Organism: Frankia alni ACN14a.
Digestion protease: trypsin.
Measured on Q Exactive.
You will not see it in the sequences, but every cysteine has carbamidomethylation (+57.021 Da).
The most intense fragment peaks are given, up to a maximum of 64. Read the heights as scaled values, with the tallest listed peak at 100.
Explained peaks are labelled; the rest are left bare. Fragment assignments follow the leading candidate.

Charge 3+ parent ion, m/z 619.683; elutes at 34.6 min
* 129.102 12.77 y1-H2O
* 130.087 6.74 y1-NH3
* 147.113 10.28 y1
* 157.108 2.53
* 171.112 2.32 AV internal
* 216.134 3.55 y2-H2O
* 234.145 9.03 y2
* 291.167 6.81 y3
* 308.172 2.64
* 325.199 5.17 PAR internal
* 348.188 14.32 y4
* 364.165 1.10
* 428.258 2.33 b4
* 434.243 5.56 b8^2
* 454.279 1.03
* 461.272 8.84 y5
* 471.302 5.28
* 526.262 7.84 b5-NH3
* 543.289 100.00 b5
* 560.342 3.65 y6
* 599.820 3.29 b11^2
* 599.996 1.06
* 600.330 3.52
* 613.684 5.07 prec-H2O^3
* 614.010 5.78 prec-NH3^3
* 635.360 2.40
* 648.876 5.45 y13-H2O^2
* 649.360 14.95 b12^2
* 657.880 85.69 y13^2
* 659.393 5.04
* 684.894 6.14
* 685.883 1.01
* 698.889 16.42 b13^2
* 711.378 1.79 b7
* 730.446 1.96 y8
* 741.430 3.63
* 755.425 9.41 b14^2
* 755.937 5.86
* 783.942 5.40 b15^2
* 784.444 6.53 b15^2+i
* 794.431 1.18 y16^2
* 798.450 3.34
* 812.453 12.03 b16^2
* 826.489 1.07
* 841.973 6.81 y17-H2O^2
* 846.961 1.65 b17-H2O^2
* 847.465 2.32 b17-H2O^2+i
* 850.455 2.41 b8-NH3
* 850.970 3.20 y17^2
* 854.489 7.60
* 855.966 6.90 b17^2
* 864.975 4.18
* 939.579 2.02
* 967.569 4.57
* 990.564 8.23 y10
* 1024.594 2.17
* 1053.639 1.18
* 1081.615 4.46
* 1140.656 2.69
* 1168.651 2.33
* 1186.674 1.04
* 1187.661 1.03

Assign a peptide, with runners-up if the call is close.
{"RLSADPARPYAVVLGGSK": "confident, 99%"}

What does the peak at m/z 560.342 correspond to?
m/z: 560.342 | Ion: y6 | Description: the last 6 residues (VLGGSK), charge 1+

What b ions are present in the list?
b4, b5, b7, b8, b11, b12, b13, b14, b15, b16 and b17.